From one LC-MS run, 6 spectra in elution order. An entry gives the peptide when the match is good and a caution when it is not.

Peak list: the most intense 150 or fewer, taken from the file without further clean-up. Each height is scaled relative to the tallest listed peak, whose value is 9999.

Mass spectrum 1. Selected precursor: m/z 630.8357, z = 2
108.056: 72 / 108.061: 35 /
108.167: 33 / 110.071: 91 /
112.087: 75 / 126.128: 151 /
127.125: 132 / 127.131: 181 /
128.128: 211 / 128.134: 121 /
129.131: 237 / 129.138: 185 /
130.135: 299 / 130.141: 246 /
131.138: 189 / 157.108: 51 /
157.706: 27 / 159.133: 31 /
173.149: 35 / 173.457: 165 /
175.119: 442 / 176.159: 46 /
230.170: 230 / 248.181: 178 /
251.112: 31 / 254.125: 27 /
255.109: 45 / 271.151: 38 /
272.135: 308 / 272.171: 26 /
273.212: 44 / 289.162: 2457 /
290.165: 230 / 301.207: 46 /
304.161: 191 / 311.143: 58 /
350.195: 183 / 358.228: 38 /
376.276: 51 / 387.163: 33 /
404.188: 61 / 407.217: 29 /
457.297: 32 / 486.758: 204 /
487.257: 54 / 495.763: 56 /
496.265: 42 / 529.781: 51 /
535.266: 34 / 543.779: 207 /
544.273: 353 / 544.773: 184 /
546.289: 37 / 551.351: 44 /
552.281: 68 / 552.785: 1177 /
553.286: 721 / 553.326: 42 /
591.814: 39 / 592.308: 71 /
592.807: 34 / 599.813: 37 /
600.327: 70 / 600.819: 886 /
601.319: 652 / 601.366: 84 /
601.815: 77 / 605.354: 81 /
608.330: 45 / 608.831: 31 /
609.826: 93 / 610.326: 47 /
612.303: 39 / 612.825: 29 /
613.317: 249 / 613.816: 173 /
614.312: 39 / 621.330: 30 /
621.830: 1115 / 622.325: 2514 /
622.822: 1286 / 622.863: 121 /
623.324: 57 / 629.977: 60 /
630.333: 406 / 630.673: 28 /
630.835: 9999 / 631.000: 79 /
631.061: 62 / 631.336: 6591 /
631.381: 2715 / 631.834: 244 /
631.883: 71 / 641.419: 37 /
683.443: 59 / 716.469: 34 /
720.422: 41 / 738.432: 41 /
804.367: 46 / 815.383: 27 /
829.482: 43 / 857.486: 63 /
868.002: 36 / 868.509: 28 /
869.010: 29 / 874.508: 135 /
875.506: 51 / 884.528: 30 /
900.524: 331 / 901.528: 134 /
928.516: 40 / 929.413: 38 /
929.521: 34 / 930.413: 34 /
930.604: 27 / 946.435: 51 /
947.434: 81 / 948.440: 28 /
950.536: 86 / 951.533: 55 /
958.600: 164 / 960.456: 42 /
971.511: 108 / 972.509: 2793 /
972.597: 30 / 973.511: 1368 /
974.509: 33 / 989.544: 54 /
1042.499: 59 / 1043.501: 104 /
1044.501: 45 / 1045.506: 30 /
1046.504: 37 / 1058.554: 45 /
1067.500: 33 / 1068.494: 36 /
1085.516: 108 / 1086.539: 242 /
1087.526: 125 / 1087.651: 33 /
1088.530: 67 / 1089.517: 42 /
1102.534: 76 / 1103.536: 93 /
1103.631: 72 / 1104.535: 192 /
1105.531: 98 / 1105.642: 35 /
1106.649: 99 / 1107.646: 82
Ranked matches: none found

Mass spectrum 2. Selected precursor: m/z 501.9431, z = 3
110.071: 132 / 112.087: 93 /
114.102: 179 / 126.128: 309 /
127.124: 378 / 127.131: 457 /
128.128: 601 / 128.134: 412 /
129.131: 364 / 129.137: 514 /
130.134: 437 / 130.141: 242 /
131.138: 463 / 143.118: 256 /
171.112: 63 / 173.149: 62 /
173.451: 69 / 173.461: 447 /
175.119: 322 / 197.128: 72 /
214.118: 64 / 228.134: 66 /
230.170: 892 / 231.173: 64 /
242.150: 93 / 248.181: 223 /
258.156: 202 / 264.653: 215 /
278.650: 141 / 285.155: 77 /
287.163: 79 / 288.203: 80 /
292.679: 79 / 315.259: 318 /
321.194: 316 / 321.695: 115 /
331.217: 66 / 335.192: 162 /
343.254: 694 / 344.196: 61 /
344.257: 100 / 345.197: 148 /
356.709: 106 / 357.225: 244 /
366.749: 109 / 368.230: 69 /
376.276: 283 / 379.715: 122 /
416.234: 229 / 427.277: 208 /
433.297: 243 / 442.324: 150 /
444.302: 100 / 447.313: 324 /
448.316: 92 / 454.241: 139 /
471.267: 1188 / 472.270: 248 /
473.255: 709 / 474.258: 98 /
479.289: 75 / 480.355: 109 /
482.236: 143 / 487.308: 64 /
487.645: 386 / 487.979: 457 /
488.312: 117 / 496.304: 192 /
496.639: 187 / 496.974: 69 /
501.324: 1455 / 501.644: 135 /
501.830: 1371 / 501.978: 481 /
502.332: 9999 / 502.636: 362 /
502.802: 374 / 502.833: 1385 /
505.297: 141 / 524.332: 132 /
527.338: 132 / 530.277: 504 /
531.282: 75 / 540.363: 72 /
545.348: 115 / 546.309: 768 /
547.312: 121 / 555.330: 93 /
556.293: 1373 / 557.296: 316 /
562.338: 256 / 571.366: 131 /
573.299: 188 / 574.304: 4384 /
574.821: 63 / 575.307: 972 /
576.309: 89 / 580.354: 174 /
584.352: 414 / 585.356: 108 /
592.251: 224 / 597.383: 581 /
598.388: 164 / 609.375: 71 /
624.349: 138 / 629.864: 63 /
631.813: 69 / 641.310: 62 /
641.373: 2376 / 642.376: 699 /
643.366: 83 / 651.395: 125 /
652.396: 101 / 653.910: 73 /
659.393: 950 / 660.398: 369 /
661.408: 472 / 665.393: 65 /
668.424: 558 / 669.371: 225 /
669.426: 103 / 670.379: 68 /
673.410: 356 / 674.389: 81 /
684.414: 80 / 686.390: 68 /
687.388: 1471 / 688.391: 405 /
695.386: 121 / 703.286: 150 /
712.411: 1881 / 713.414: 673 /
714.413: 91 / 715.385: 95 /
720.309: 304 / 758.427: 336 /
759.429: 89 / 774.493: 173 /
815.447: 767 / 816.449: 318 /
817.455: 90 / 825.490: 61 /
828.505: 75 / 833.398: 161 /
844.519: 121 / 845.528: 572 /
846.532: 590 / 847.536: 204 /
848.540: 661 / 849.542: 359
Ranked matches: none found

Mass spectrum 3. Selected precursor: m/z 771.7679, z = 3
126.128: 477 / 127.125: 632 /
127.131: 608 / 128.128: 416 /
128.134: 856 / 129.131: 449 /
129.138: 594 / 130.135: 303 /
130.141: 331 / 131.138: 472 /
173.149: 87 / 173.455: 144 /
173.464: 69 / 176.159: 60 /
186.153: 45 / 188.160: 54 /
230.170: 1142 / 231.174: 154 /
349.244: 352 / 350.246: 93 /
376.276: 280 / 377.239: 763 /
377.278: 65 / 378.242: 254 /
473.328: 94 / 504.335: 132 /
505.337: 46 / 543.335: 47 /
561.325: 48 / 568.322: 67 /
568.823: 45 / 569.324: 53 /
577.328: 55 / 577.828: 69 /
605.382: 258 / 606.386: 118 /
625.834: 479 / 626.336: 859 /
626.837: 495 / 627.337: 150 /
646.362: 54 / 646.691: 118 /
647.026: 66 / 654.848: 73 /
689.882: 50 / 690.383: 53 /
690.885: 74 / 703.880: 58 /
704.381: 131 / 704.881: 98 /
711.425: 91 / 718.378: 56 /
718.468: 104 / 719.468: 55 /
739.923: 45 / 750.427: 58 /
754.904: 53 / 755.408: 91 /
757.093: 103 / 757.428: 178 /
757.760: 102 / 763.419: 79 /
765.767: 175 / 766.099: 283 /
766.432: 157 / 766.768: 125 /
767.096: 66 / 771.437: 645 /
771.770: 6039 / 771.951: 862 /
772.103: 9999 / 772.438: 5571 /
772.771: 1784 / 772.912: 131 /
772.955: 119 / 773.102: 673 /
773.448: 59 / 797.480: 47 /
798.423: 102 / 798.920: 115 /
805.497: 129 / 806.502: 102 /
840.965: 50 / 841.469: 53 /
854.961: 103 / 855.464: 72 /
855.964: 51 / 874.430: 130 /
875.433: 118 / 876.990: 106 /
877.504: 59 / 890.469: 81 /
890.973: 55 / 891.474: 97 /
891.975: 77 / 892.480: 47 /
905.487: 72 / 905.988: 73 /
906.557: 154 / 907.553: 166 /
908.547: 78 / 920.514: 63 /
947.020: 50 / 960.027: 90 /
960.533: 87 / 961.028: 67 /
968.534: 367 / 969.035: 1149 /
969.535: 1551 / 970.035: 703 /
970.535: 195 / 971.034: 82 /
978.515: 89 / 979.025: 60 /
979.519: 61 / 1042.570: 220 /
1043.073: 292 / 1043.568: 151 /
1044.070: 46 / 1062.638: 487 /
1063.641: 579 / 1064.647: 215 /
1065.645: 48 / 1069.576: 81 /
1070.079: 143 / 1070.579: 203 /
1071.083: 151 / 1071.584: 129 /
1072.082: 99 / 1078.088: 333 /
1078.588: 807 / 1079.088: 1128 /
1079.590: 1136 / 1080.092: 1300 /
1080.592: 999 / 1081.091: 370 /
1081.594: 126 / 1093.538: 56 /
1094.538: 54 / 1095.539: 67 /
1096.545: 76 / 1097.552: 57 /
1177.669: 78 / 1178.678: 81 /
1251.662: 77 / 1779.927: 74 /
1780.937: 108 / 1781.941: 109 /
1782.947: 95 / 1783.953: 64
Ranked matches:
1. (tmt)-FPSC(cam)GK(tmt)N(deam)GVTSLTQK(tmt) with an M+1 precursor (90%)
Molecular formula: C93[13C]12H173N22[15N]3O30S; Share of listed intensity explained: 70%; Bonds covered: 10 of 14; Species: Homo sapiens
Fragment ions:
reporter ion	126.128
reporter ion	127.125
reporter ion	127.131
reporter ion	128.128
reporter ion	128.134
reporter ion	129.131
reporter ion	129.138
reporter ion	130.135
reporter ion	130.141
reporter ion	131.138
tag ion	230.170
tag ion+i	231.174
a1	349.244
a1+i	350.246
y1	376.276
b1	377.239
y1+i	377.278
b1+i	378.242
y2	504.335
y2+i	505.337
b3	561.325
b6^2	568.322
b6^2+i	568.823
b6^2+2i	569.324
y3	605.382
y3+i	606.386
b7^2	625.834
b7^2+i	626.336
b7^2+2i	626.837
b7^2+3i	627.337
b9^2	703.880
b9^2+i	704.381
b9^2+2i	704.881
y4	718.468
y4+i	719.468
prec-NH3^3	765.767
prec-NH3^3+i	766.099
prec-NH3^3+2i	766.432
prec-NH3^3+3i	766.768
prec^3	771.437
prec^3+i	771.770
prec^3+2i	772.103
prec^3+3i	772.438
y5	805.497
y5+i	806.502
internal PSC(cam)GK(tmt)N(deam)	874.430
internal PSC(cam)GK(tmt)N(deam)+i	875.433
y14^2	968.534
y14^2+i	969.035
y14^2+2i	969.535
y14^2+3i	970.035
y8	1062.638
y8+i	1063.641
y8+2i	1064.647
y8+3i	1065.645
y9	1177.669
y9+i	1178.678

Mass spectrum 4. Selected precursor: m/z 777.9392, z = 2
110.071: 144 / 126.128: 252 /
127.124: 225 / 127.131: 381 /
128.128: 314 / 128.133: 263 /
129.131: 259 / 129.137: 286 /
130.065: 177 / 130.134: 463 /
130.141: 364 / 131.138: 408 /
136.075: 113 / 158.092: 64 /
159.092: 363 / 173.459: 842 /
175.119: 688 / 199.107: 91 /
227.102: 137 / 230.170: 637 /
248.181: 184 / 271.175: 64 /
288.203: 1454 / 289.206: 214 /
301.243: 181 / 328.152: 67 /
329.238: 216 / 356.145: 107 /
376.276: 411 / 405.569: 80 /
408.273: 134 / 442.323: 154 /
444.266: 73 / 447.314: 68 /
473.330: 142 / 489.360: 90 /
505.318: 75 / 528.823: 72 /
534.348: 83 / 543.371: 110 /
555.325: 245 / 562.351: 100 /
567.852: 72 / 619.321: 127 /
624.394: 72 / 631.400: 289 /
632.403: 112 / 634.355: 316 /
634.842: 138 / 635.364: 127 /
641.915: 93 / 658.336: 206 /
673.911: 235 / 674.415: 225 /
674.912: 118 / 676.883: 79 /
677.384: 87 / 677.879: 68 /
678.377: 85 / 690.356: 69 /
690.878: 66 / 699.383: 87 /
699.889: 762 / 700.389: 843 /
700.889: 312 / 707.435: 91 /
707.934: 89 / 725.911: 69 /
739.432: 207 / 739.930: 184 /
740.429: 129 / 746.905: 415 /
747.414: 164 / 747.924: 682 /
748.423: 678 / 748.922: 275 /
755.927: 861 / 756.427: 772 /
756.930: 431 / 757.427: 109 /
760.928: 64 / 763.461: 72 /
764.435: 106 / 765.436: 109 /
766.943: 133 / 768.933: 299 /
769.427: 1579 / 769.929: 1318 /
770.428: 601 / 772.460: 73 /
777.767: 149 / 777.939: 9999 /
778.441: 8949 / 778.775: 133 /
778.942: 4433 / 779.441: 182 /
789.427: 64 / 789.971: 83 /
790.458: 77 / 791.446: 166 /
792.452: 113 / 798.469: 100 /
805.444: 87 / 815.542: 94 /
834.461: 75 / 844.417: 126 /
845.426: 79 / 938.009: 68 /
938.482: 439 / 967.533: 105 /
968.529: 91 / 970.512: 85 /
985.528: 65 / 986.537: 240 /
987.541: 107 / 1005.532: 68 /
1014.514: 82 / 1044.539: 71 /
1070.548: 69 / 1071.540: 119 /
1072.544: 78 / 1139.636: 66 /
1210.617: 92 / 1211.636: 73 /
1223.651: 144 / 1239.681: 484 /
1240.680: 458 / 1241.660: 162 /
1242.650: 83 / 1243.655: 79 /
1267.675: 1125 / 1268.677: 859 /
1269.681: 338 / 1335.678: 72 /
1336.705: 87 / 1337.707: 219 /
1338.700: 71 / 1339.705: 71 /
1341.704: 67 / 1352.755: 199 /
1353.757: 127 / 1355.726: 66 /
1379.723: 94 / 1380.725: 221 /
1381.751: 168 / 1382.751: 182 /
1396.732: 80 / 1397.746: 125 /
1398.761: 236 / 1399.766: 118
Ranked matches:
1. (tmt)-VLTPELYAELR with a sodium ion in place of a proton (+21.982 Da); the site is not settled (90%)
Species: Homo sapiens
Fragment ions:
reporter ion	126.128
reporter ion	127.124
reporter ion	127.131
reporter ion	128.128
reporter ion	128.133
reporter ion	129.131
reporter ion	129.137
reporter ion	130.134
reporter ion	130.141
reporter ion	131.138
Imm-Y	136.075
y1-NH3	158.092
y1	175.119
tag ion	230.170
y2-NH3	271.175
y2	288.203
y2+i	289.206
a1	301.243
b1	329.238
b2	442.323
b3	543.371
y6	764.435
prec-H2O^2	768.933
prec-NH3^2	769.427
prec-NH3^2+i	769.929
prec-NH3^2+2i	770.428
prec^2	777.939
prec^2+i	778.441
prec^2+2i	778.942
prec^2+3i	779.441
b5	791.446
b5+i	792.452
a9	1239.681
a9+i	1240.680
b9	1267.675
b9+i	1268.677
b9+2i	1269.681

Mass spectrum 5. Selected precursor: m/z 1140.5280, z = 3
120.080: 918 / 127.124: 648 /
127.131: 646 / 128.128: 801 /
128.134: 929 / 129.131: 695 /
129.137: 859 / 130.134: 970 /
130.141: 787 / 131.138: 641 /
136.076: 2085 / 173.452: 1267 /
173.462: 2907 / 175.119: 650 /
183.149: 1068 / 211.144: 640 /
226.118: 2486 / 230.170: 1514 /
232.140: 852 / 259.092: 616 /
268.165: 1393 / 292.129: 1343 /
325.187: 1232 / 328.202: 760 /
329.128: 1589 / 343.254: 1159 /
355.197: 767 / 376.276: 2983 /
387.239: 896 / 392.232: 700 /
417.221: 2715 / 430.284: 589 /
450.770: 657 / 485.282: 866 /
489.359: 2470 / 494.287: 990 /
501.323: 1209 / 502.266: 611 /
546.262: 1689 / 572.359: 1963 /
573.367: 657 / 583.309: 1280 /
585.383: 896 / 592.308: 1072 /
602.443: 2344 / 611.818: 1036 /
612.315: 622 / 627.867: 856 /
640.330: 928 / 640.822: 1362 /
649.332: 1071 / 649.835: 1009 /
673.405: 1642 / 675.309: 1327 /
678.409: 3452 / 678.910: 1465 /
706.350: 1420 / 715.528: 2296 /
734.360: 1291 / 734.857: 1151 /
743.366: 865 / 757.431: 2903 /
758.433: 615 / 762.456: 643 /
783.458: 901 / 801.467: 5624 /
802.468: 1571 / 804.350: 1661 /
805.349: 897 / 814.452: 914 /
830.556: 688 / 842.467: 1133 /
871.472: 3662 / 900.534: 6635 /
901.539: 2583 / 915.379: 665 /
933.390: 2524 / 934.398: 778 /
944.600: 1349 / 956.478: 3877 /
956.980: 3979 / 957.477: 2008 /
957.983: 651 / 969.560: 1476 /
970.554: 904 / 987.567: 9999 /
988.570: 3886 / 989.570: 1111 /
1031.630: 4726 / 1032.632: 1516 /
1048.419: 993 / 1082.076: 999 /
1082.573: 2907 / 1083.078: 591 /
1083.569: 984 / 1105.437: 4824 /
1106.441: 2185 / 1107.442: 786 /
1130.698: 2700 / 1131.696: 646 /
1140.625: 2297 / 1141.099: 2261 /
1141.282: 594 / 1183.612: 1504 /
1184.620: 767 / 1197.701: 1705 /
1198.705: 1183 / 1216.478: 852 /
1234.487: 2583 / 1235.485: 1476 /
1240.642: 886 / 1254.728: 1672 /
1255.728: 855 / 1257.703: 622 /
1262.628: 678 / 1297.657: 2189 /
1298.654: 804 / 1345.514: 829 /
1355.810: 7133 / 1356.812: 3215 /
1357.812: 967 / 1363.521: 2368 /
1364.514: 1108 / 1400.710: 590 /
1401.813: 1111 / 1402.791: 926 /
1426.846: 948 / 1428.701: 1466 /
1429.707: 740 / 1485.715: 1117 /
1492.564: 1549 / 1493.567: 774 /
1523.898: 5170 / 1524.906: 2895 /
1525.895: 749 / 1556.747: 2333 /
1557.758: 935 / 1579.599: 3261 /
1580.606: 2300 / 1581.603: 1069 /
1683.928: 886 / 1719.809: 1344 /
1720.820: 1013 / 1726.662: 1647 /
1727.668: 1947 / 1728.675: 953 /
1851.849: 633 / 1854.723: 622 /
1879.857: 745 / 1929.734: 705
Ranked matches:
1. (tmt)-ISAATQVSPLGFYQFSEEEGDEEEEGGAGR with an M+1 precursor (98%)
Molecular formula: C144[13C]4H221N36[15N]O56; Share of listed intensity explained: 46%; Bonds covered: 25 of 29; Species: Homo sapiens
Fragment ions:
Imm-F	120.080
reporter ion	127.124
reporter ion	127.131
reporter ion	128.128
reporter ion	128.134
reporter ion	129.131
reporter ion	129.137
reporter ion	130.134
reporter ion	130.141
reporter ion	131.138
Imm-Y	136.076
y1	175.119
internal PL-CO	183.149
internal PL	211.144
tag ion	230.170
y2	232.140
internal EE	259.092
internal PLG	268.165
internal YQ	292.129
b1	343.254
internal SPLG	355.197
y5	417.221
b2	430.284
b3	501.323
y6	546.262
b4	572.359
b4+i	573.367
b5	673.405
y7	675.309
internal PLGFYQ	706.350
b6-H2O	783.458
b6	801.467
b6+i	802.468
y8	804.350
y8+i	805.349
b7	900.534
b7+i	901.539
y9-H2O	915.379
y9	933.390
y9+i	934.398
b8-H2O	969.560
b8	987.567
b8+i	988.570
b8+2i	989.570
y10	1048.419
y11	1105.437
y11+i	1106.441
y11+2i	1107.442
b10	1197.701
b10+i	1198.705
y12-H2O	1216.478
y12	1234.487
y12+i	1235.485
b11	1254.728
b11+i	1255.728
y13-H2O	1345.514
y13	1363.521
y13+i	1364.514
y14	1492.564
y14+i	1493.567
y15	1579.599
y15+i	1580.606
y15+2i	1581.603
y16	1726.662
y16+i	1727.668
y16+2i	1728.675
y17	1854.723

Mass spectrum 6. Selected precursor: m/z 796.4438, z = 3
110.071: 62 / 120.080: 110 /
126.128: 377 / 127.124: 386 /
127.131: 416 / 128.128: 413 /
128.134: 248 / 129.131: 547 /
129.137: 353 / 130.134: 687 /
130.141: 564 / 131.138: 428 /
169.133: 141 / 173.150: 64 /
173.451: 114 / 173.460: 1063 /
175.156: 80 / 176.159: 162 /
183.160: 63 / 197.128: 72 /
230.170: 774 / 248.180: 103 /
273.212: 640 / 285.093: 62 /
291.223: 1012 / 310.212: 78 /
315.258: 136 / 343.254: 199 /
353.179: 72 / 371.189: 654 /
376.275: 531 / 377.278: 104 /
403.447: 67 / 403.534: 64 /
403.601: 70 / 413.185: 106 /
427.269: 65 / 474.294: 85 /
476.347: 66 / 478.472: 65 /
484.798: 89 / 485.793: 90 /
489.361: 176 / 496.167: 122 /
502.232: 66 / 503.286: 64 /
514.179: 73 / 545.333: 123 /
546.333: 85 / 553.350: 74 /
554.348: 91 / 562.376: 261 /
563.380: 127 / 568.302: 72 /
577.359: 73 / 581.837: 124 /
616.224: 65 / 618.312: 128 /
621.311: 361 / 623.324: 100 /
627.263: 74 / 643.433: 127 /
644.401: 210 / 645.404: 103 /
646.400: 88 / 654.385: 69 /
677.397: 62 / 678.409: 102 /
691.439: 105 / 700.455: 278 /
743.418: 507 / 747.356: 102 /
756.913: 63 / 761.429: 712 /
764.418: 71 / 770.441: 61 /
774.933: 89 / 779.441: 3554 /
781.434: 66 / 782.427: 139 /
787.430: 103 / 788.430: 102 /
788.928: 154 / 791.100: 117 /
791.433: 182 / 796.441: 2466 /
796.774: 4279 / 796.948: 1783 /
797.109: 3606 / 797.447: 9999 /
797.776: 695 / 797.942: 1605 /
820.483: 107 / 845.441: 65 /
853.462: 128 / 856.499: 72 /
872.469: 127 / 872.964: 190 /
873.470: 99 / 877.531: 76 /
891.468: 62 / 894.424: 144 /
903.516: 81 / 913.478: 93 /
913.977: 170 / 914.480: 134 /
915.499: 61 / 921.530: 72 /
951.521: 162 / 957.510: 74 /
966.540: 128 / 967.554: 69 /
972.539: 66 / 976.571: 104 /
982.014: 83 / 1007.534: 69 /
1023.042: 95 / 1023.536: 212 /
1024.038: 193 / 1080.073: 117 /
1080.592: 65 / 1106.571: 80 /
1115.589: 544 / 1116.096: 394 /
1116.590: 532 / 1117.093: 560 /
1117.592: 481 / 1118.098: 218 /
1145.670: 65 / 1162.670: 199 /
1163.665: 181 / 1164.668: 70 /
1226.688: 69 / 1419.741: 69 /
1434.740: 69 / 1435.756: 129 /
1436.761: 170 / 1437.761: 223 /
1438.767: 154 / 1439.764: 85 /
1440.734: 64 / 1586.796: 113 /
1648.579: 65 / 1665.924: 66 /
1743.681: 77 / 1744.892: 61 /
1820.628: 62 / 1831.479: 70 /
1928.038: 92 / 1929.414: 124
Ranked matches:
1. (tmt)-LMAVPNLFMLETVDSVK(tmt) plus a sodium ion in place of a proton (+21.982 Da), site not determined (40%)
Fragment ions:
Imm-F	120.080
reporter ion	126.128
reporter ion	127.124
reporter ion	127.131
reporter ion	128.128
reporter ion	128.134
reporter ion	129.131
reporter ion	129.137
reporter ion	130.134
reporter ion	130.141
reporter ion	131.138
tag ion	230.170
a1	315.258
b1	343.254
y1	376.275
y1+i	377.278
b2	474.294
b3	545.333
b3+i	546.333
y3	562.376
y3+i	563.380
b4	644.401
b4+i	645.404
y4	677.397
prec^3	796.441
prec^3+i	796.774
prec^3+2i	797.109
prec^3+3i	797.447
y13^2	872.469
y13^2+i	872.964
y13^2+2i	873.470
y6	877.531
y14-NH3^2	913.478
y14-NH3^2+i	913.977
y14-NH3^2+2i	914.480
y15^2	957.510
y16^2	1023.042
y16^2+i	1023.536
y16^2+2i	1024.038
y10	1419.741

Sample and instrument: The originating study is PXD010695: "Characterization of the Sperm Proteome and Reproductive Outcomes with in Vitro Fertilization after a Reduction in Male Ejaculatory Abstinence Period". organism=Homo sapiens. The study asks why semen from a short ejaculatory abstinence gives better sperm quality and IVF outcomes. Normal men gave a semen sample after 3–7 days of abstinence and a second one after 1–3 hours, and sperm proteomes and protein lysine modifications were compared between the two abstinence periods. Sample details: material: sperm from semen; clinical group: normal. The digest was prepared with trypsin. MS instrument: Orbitrap Fusion | fragmentation: HCD.